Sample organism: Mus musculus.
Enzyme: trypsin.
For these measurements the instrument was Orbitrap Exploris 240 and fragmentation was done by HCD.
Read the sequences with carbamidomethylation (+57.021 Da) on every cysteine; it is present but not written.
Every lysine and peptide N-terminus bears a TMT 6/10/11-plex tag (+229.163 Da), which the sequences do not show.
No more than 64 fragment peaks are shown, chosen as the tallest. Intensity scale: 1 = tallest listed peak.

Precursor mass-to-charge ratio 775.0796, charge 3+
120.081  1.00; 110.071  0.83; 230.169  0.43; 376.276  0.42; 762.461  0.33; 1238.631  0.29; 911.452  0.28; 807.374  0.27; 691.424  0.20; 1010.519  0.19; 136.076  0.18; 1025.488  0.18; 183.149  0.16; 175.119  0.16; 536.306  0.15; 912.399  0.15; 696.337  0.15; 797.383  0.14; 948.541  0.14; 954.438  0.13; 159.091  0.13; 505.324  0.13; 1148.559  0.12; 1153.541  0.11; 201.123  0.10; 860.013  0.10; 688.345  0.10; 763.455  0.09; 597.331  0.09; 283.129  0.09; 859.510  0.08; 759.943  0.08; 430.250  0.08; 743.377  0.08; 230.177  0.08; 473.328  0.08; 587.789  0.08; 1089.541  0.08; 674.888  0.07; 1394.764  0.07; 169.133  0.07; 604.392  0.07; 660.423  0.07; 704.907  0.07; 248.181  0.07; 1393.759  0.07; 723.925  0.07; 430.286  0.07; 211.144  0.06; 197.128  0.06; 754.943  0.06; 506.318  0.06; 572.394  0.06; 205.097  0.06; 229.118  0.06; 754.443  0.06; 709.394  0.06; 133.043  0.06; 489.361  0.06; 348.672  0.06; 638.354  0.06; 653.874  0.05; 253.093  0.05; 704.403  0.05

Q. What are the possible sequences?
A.
* FNFASDVIDHWASVEK (confidence 0.90)

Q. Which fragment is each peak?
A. {"376.276": "y_1", "505.324": "y_2", "604.392": "y_3", "691.424": "y_4", "762.461": "y_5", "948.541": "y_6", "638.354": "b_3", "709.394": "b_4", "911.452": "b_6", "1010.519": "b_7", "1238.631": "b_9", "688.345": "b_10²⁺", "1394.764": "y_10-H2O", "201.123": "internal ID-CO", "229.118": "internal ID", "253.093": "internal DH", "110.071": "H immonium", "120.081": "F immonium", "159.091": "W immonium"}

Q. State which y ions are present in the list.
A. y1, y2, y3, y4, y5 and y6.